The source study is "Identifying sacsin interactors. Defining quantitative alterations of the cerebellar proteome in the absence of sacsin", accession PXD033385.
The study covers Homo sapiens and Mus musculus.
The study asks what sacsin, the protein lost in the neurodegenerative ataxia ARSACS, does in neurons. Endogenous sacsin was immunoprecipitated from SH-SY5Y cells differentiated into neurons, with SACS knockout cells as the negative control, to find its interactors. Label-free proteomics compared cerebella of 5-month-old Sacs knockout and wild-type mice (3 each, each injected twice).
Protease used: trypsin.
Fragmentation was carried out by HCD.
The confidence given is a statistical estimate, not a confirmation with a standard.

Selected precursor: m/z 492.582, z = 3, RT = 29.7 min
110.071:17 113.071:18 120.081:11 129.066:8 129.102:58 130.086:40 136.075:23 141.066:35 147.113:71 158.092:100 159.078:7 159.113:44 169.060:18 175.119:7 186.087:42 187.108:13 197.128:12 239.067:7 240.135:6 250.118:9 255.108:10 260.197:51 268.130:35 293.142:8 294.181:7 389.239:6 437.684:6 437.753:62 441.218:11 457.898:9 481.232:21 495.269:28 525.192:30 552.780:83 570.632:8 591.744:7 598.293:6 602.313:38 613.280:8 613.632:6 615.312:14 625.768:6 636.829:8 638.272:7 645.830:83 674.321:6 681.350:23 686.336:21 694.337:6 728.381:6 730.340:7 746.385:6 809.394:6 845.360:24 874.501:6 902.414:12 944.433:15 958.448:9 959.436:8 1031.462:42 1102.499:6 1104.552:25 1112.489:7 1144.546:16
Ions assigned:
m/z 147.113: y1 +K
m/z 260.197: y2 +L
m/z 389.239: y3 +E
m/z 874.501: y7
m/z 437.753: y7 2+
m/z 495.269: y8 2+ +D
m/z 1104.552: y9 +D
m/z 552.780: y9 2+
m/z 602.313: y10 2+ +V
m/z 645.830: y11 2+ +S
m/z 681.350: y12 2+ +A
m/z 186.087: b2 +NA
m/z 129.102: y1-H2O
m/z 130.086: y1-NH3
m/z 636.829: y11-H2O 2+
m/z 169.060: b2-NH3
m/z 255.108: b3-H2O
m/z 158.092: a2
m/z 141.066: AS-H2O internal
m/z 159.078: AS internal
m/z 159.113: SV-CO internal
m/z 187.108: SV internal
Peptide: NASVDDSRLEELK
Conf.: 99%
Alternative assignments: none
PTMs: none
Formula: C60H102N18O25
Monoisotopic mass: 1474.7264 Da
Cleavages seen: 9 of 12
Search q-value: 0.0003
Measured neutral mass: 1474.724 Da
Peptide ends: one end was not made by the enzyme
Stretches of unproven order: S7-E10